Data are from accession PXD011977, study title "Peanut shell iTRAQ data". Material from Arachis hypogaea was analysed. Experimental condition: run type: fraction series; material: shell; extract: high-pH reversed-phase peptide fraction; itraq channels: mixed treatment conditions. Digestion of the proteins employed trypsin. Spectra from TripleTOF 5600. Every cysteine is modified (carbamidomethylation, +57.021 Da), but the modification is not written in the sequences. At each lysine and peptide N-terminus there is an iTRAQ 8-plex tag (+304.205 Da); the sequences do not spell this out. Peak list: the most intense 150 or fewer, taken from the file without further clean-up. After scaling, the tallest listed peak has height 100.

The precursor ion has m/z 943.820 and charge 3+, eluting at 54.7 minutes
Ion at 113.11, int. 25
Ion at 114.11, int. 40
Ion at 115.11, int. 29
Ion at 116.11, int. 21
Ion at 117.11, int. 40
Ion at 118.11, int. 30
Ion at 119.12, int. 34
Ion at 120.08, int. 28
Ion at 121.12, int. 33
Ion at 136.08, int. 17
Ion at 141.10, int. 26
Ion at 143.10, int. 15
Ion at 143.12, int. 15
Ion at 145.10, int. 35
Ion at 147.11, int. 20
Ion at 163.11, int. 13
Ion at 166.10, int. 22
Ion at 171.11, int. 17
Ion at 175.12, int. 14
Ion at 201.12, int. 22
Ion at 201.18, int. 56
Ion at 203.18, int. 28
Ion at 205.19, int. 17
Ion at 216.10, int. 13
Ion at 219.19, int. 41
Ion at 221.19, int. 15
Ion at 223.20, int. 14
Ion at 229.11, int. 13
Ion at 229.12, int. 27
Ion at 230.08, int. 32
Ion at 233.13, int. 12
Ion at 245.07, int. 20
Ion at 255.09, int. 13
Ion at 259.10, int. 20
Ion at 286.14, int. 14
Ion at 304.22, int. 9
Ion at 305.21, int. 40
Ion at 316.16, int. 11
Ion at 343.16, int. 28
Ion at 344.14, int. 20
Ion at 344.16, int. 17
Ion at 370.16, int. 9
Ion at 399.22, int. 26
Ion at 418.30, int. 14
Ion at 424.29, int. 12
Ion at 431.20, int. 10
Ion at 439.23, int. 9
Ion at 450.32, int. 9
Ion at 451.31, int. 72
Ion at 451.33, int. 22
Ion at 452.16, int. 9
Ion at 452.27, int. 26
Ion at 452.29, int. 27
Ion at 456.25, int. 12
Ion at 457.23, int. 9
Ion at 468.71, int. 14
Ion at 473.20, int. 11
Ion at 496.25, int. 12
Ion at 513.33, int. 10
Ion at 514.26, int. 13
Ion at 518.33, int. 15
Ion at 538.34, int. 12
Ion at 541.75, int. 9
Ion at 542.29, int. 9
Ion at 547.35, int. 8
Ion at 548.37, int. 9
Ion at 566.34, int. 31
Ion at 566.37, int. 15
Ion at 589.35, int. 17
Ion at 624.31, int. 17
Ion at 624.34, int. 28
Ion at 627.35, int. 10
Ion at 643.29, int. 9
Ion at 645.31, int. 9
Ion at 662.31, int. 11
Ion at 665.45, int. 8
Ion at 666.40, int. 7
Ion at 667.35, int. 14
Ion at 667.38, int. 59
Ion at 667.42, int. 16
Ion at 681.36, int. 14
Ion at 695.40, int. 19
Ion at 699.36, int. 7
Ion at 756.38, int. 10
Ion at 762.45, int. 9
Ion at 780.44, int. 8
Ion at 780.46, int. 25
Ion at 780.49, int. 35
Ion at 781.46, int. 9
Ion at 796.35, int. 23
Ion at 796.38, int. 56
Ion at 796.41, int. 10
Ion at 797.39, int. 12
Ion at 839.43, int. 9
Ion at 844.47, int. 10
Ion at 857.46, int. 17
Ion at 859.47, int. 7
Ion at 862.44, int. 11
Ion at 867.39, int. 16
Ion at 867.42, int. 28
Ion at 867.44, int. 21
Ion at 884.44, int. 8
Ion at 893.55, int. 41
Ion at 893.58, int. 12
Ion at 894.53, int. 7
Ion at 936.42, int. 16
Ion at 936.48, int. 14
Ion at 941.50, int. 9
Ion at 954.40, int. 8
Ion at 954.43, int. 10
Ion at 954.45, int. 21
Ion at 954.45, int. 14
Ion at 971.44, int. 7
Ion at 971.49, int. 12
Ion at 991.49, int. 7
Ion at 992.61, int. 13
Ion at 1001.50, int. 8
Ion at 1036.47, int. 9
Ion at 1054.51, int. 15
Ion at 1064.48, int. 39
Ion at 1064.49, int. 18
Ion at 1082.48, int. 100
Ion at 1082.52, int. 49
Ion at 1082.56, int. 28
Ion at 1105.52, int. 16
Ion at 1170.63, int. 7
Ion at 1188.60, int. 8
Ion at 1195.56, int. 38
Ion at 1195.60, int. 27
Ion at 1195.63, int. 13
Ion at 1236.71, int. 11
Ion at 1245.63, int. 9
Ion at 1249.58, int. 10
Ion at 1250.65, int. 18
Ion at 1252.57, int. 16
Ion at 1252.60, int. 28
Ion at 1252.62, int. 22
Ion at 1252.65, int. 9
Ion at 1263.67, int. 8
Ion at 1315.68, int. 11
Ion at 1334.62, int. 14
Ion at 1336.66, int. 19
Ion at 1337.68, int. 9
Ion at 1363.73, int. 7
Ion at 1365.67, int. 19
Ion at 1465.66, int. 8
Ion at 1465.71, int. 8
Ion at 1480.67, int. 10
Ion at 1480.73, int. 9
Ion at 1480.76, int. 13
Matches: {"FGDGDASQIGLDLDEVLLTDK": "99%"}
Share of listed intensity explained: 36%
Backbone bonds with an ion: 18 of 20
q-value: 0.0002
Residues the ladder does not order: G2-D3, D14-E15
Ions assigned: reporter ion at 113.11 | reporter ion at 114.11 | reporter ion at 115.11 | reporter ion at 116.11 | reporter ion at 117.11 | reporter ion at 118.11 | reporter ion at 119.12 | int(GDG) at 230.08 | cleaved tag at 305.21 | int(IGLD) at 399.22 | a1 at 424.29 | y1 at 451.31 | b1 at 452.29 | int(LDLD) at 457.23 | y2 at 566.34 | b3 at 624.34 | y9-H2O²⁺ at 666.40 | y3 at 667.38 | b4 at 681.36 | y4-H2O at 762.45 | y11-H2O²⁺ at 780.46 | y4 at 780.49 | b5 at 796.38 | b5 isotope at 797.39 | a6 at 839.43 | b6 at 867.42 | y5 at 893.55 | b7-H2O at 936.42 | b7 at 954.45 | y6 at 992.61 | a8 at 1054.51 | b8-H2O at 1064.49 | b8 at 1082.52 | b9 at 1195.60 | y8 at 1236.71 | b10 at 1252.62 | b11 at 1365.67 | b12 at 1480.76